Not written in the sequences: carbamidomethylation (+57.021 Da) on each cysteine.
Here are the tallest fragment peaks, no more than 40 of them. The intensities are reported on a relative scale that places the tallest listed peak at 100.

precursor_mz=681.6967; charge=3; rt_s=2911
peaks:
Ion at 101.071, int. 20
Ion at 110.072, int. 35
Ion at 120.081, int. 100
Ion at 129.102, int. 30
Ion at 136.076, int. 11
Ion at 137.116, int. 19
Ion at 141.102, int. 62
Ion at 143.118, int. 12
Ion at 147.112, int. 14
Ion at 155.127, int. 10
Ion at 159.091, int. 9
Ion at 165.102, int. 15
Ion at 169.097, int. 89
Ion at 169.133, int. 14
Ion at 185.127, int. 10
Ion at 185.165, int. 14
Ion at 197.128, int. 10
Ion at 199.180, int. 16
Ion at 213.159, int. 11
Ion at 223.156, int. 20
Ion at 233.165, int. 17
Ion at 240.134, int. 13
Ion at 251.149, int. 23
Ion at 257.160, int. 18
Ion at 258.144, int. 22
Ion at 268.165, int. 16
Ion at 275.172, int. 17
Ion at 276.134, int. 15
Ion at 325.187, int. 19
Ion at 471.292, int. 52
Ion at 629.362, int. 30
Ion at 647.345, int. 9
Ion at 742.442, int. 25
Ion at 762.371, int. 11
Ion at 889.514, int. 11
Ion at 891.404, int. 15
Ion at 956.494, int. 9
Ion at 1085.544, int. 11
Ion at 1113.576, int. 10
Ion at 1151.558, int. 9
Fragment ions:
- immonium F, 120.081
- b2, 169.097
- a2, 141.102
- y4, 471.292
- y6, 629.362
- y1-H2O, 129.102
- y7, 742.442
- y2-NH3, 258.144
- immonium Q, 101.071
- b4, 325.187
- y2-H2O, 257.160
- y2, 275.172
- b3, 268.165
- y1, 147.112
- internal PV-CO, 169.133
- y8, 889.514
- internal PV, 197.128
Putative peptide: PAVGEEKDINTFLGTPVQK
Confidence: secure
Modified residues: none | Formula: C91H147N23O30 | Theoretical neutral mass: 2042.0684 Da | Intensity explained: 63% | Bonds covered: 9 of 18 | Species: Homo sapiens

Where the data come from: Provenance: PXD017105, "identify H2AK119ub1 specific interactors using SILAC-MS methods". Sample species: Homo sapiens. Experimental condition: strain: HEK293T; material: nuclear extract pull-down; extract: mononucleosome pull-down, in-gel digest; bait: H2AK119ub1 mononucleosome and unmodified H2A mononucleosome mixed. The sample was digested using trypsin. The mass spectrometer used was Q Exactive, with HCD as the fragmentation method.